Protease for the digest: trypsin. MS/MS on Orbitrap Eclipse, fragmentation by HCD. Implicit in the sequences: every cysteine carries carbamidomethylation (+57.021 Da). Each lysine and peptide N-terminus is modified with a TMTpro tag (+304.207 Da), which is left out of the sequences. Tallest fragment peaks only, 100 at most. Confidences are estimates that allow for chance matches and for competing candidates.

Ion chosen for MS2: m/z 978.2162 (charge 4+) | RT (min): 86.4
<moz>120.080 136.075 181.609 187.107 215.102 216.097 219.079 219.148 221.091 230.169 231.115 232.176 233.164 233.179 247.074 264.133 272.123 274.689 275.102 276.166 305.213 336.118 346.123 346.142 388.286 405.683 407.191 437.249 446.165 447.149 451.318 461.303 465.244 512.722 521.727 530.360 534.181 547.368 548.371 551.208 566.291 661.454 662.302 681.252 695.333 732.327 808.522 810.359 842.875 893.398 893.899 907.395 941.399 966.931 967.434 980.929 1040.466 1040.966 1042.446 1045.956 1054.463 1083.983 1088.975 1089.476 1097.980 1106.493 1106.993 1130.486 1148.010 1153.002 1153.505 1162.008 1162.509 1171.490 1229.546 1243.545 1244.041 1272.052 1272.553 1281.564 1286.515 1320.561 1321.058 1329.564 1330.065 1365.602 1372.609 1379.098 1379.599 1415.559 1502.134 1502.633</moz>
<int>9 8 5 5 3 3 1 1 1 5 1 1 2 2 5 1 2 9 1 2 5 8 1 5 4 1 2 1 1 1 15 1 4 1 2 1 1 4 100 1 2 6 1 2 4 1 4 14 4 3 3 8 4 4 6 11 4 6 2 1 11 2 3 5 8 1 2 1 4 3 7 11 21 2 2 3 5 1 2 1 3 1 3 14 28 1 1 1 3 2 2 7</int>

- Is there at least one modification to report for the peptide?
  No, nothing to report.

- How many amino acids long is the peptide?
  It has 27 residues.

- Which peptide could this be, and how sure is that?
  CTEDMTEDELREFFSQYGDVMDVFIPK
Est. probability: 0.99

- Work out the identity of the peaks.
  120.080: imm. F | 136.075: imm. Y | 187.107: int(DV-CO) | 215.102: int(DV) | 216.097: int(SQ) | 219.079: int(DM-CO) | 221.091: int(YG) | 231.115: int(VM) | 247.074: int(DM) | 272.123: int(GDV) | 274.689: y2 2+ | 305.213: whole tag | 336.118: int(YGD) | 346.123: int(TED) | 346.142: int(DVM) | 437.249: a1 | 451.318: y1 | 465.244: b1 | 530.360: y2-H2O | 548.371: y2 | 566.291: b2 | 661.454: y3 | 695.333: b3 | 808.522: y4 | 810.359: b4 | 842.875: b11 2+ | 907.395: b12 2+ | 941.399: b5 | 980.929: b13 2+ | 1042.446: b6 | 1045.956: b14-NH3 2+ | 1054.463: b14 2+ | 1088.975: b15-H2O 2+ | 1089.476: b15-NH3 2+ | 1097.980: b15 2+ | 1153.002: b16-H2O 2+ | 1153.505: b16-H2O 2+ isotope | 1162.008: b16 2+ | 1162.509: b16 2+ isotope | 1171.490: b7 | 1243.545: b17 2+ | 1244.041: b17 2+ isotope | 1272.052: b18 2+ | 1272.553: b18 2+ isotope | 1286.515: b8 | 1320.561: b19-H2O 2+ | 1321.058: b19-NH3 2+ | 1329.564: b19 2+ | 1330.065: b19 2+ isotope | 1379.098: b20 2+ | 1379.599: b20 2+ isotope | 1415.559: b9 | 1502.134: b22 2+